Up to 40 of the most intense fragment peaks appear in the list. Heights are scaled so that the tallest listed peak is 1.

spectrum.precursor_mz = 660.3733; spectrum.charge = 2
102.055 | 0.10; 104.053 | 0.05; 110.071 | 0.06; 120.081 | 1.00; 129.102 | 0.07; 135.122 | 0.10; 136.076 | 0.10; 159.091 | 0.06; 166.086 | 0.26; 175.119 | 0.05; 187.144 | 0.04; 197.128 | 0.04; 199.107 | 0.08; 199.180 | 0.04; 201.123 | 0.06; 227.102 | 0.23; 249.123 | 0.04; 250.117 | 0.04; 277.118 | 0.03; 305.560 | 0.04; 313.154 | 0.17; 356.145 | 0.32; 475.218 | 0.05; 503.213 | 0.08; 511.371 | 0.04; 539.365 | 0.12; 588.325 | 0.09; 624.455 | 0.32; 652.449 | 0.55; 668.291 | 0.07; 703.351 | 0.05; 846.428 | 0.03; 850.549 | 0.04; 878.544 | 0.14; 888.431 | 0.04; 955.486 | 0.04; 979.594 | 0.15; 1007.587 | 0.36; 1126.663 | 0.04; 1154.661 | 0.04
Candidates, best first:
#1 VRLGLIPEEFF (0.99)
Modifications: none
Molecular formula: C64H98N14O16
Theoretical neutral mass: 1318.7285 Da
Precursor mass error: +2.7 ppm
Intensity explained: 80%
Cleavages seen: 5 of 10
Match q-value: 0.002
Protein match: ATP synthase peripheral stalk subunit b, mitochondrial (Atp5pb, Q9CQQ7)
Protein's organism: Mus musculus
Measured neutral mass: 1318.732 Da
Specificity: one end was not made by the enzyme
Stretches of unproven order: V1-L5, P7-E8
Fragment matches:
102.055 | 0.10 (Imm-E); 104.053 | 0.05 (unassigned); 110.071 | 0.06 (unassigned); 120.081 | 1.00 (Imm-F); 129.102 | 0.07 (unassigned); 135.122 | 0.10 (unassigned); 136.076 | 0.10 (unassigned); 159.091 | 0.06 (unassigned); 166.086 | 0.26 (y1); 175.119 | 0.05 (unassigned); 187.144 | 0.04 (unassigned); 197.128 | 0.04 (unassigned); 199.107 | 0.08 (int(PE-CO)); 199.180 | 0.04 (unassigned); 201.123 | 0.06 (unassigned); 227.102 | 0.23 (int(PE)); 249.123 | 0.04 (int(EF-CO)); 250.117 | 0.04 (unassigned); 277.118 | 0.03 (int(EF)); 305.560 | 0.04 (unassigned); 313.154 | 0.17 (y2); 356.145 | 0.32 (int(PEE)); 475.218 | 0.05 (unassigned); 503.213 | 0.08 (int(PEEF)); 511.371 | 0.04 (a5); 539.365 | 0.12 (b5); 588.325 | 0.09 (unassigned); 624.455 | 0.32 (a6); 652.449 | 0.55 (b6); 668.291 | 0.07 (y5); 703.351 | 0.05 (unassigned); 846.428 | 0.03 (unassigned); 850.549 | 0.04 (a8); 878.544 | 0.14 (b8); 888.431 | 0.04 (unassigned); 955.486 | 0.04 (unassigned); 979.594 | 0.15 (a9); 1007.587 | 0.36 (b9); 1126.663 | 0.04 (a10); 1154.661 | 0.04 (b10)

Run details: The sample was prepared from Mus musculus. Experimental condition: treatment: pulsed SILAC heavy lysine diet. The digesting enzyme was trypsin. The data were collected using HCD fragmentation.